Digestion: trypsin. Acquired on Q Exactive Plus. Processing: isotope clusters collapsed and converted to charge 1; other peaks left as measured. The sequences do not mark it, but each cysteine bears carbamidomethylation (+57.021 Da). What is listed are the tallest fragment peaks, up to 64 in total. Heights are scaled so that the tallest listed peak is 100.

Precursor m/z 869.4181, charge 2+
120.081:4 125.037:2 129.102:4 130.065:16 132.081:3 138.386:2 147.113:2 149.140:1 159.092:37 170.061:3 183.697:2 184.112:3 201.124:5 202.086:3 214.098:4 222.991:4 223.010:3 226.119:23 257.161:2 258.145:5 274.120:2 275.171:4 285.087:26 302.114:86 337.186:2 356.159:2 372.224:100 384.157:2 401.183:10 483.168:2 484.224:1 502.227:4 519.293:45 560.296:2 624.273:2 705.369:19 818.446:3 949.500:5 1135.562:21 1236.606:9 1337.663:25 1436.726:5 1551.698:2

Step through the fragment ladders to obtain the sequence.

For the precursor at m/z 869.4181 in charge state 2+, the neutral mass is 1736.822 Da.

Here is the y series, read from the C-terminus and starting from water plus a proton (19.018):
y1 147.113: +128.095 = K
y2 275.171: +128.058 = Q
y3 372.224: +97.053 = P
y4 519.293: +147.069 = F
y5 705.369: +186.076 = W
y6 818.446: +113.077 = L/I
y7 949.500: +131.054 = M
y ion 1135.562: +186.062 = a gap (could be W, or A + D, or E + G, in either order)
y ion 1236.606: +101.044 = T
y ion 1337.663: +101.057 = T
y ion 1436.726: +99.063 = V
Spacing between the final y ion and MH+: 301.10 = a gap (could be D + W, in either order)

b-ion series, N-terminus onward, starting at 1.007 (a proton):
b2 302.114: +301.107 = a gap (could be D + W, in either order)
b3 401.183: +99.069 = V
b4 502.227: +101.044 = T

The steps fix {301.107}VTT{186.062}MLWFPQK, where a mass stands for residues that they leave open. Mass does not tell L from I, so L stands for either.

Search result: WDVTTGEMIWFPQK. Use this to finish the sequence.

- WD: calculated 301.106, observed 301.107
- GE: calculated 186.064, observed 186.062
The whole peptide comes to 1736.823 Da, against 1736.822 measured.

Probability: 99%
Peak labels: {"372.224": "y3+", "302.114": "b2+", "519.293": "y4+", "159.092": "immonium W", "1337.663": "y11+", "226.119": "int. PQ", "1135.562": "y9+", "705.369": "y5+", "401.183": "b3+", "1236.606": "y10+", "949.500": "y7+", "1436.726": "y12+", "258.145": "y2-NH3+", "201.124": "int. VT", "275.171": "y2+", "120.081": "immonium F", "129.102": "y1-H2O+", "502.227": "b4+", "818.446": "y6+", "147.113": "y1+", "257.161": "y2-H2O+", "274.120": "a2+", "484.224": "b4-H2O+"}